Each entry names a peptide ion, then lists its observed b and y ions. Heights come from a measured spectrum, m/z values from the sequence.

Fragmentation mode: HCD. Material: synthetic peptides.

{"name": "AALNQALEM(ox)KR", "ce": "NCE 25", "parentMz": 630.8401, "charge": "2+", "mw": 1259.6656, "peakList": [[143.08, 93, "b2"], [175.12, 203, "y1"], [256.17, 182, "b3"], [303.21, 58, "y2"], [370.21, 146, "b4"], [382.21, 16, "y6++"], [446.24, 72, "y7++"], [450.25, 163, "y3"], [498.27, 181, "b5"], [503.26, 664, "y8++"], [559.80, 999, "y9++"], [569.30, 101, "b6"], [579.29, 303, "y4"], [595.32, 243, "y10++"], [682.39, 55, "b7"], [692.38, 471, "y5"], [763.41, 665, "y6"], [811.43, 38, "b8"], [891.47, 376, "y7"], [958.47, 23, "b9"], [1005.51, 384, "y8"], [1086.56, 28, "b10"], [1118.60, 65, "y9"]]}

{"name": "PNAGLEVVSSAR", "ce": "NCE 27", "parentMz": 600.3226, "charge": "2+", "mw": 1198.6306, "peakList": [[175.12, 54, "y1"], [212.10, 749, "b2"], [246.16, 21, "y2"], [283.14, 428, "b3"], [333.19, 68, "y3"], [340.16, 165, "b4"], [420.22, 250, "y4"], [453.25, 164, "b5"], [519.29, 444, "y5"], [551.80, 52, "y11++"], [582.29, 185, "b6"], [618.36, 575, "y6"], [681.36, 94, "b7"], [747.40, 951, "y7"], [780.43, 20, "b8"], [860.48, 292, "y8"], [917.51, 832, "y9"], [988.54, 999, "y10"], [1102.59, 594, "y11"]]}

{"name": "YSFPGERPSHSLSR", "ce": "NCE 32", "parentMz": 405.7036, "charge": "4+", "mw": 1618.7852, "peakList": [[175.12, 246, "y1"], [251.10, 39, "b2"], [262.15, 36, "y2"], [300.17, 19, "y5++"], [375.24, 60, "y3"], [392.21, 21, "y7++"], [408.21, 461, "y11+++"], [462.27, 149, "y4"], [470.26, 45, "y8++"], [534.78, 72, "y9++"], [563.29, 573, "y10++"], [599.33, 32, "y5"], [611.82, 999, "y11++"], [623.29, 21, "b11++"], [686.36, 25, "y6"], [783.41, 131, "y7"]]}

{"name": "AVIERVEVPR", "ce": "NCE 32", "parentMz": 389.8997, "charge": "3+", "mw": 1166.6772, "peakList": [[171.11, 44, "b2"], [175.12, 71, "y1"], [272.17, 46, "y2"], [300.18, 5, "y5++"], [371.24, 62, "y3"], [378.23, 96, "y6++"], [399.23, 20, "b7++"], [442.75, 178, "y7++"], [499.29, 999, "y8++"], [500.28, 51, "y4"], [548.83, 129, "y9++"], [569.34, 3, "b5"], [599.35, 87, "y5"]]}

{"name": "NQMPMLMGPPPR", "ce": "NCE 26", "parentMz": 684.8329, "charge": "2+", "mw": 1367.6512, "peakList": [[175.12, 17, "y1"], [243.11, 509, "b2"], [272.17, 10, "y2"], [374.15, 208, "b3"], [466.28, 56, "y4"], [498.26, 70, "y9++"], [523.30, 135, "y5"], [563.78, 82, "y10++"], [627.81, 16, "y11++"], [654.34, 79, "y6"], [767.42, 18, "y7"], [898.46, 56, "y8"], [995.52, 999, "y9"], [1126.56, 256, "y10"]]}

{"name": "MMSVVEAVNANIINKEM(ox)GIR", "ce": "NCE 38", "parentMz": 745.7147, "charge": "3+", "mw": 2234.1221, "peakList": [[175.12, 544, "y1"], [263.09, 999, "b2"], [288.20, 97, "y2"], [345.22, 223, "y3"], [350.12, 700, "b3"], [449.19, 91, "b4"], [492.26, 127, "y4"], [621.30, 234, "y5"], [694.87, 233, "y12++"], [749.40, 73, "y6"], [863.44, 385, "y7"], [976.52, 589, "y8"], [1089.61, 116, "y9"], [1203.65, 331, "y10"], [1274.69, 138, "y11"], [1388.73, 228, "y12"]]}

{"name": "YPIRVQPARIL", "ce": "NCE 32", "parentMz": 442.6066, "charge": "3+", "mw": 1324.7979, "peakList": [[132.10, 12, "y1"], [245.19, 19, "y2"], [261.12, 8, "b2"], [285.19, 21, "y5++"], [379.22, 3, "b6++"], [401.29, 8, "y3"], [472.32, 18, "y4"], [476.81, 93, "y8++"], [530.31, 5, "b4"], [533.35, 342, "y9++"], [541.32, 3, "b9++"], [569.38, 140, "y5"], [581.87, 999, "y10++"], [629.38, 4, "b5"], [697.44, 9, "y6"], [757.44, 3, "b6"], [796.50, 20, "y7"]]}

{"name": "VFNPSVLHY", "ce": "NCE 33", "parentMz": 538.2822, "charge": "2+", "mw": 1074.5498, "peakList": [[182.08, 45, "y1"], [247.14, 593, "b2"], [266.15, 30, "y4++"], [319.14, 703, "y2"], [358.19, 313, "y6++"], [361.19, 132, "b3"], [415.21, 59, "y7++"], [432.22, 327, "y3"], [531.29, 82, "y4"], [545.27, 9, "b5"], [618.32, 168, "y5"], [715.38, 999, "y6"], [829.42, 501, "y7"], [976.49, 114, "y8"]]}

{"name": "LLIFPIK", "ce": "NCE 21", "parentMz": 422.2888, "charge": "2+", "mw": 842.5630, "peakList": [[227.18, 819, "b2"], [309.20, 177, "y5++"], [340.26, 137, "b3"], [504.32, 687, "y4"], [617.40, 999, "y5"], [730.49, 128, "y6"]]}

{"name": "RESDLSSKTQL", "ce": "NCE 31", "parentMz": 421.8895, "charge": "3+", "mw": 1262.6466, "peakList": [[132.10, 73, "y1"], [260.16, 37, "y2"], [286.15, 56, "b2"], [373.18, 43, "b3"], [488.21, 999, "b4"], [576.34, 85, "y5"], [601.29, 164, "b5"], [663.37, 74, "y6"], [688.33, 41, "b6"]]}

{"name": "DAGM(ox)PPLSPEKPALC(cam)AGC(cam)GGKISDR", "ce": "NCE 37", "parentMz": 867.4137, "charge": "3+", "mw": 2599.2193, "peakList": [[175.12, 359, "y1"], [187.07, 306, "b2"], [244.09, 999, "b3"], [391.13, 170, "b4"], [647.31, 128, "y12++"], [731.35, 176, "y14++"], [732.40, 128, "y7"], [795.40, 171, "y15++"], [892.43, 169, "y8"], [949.45, 250, "y9"], [951.96, 115, "y18++"], [1020.49, 187, "y10"], [1057.03, 132, "y20++"], [1105.56, 247, "y21++"], [1180.52, 256, "y11"], [1461.69, 469, "y14"]]}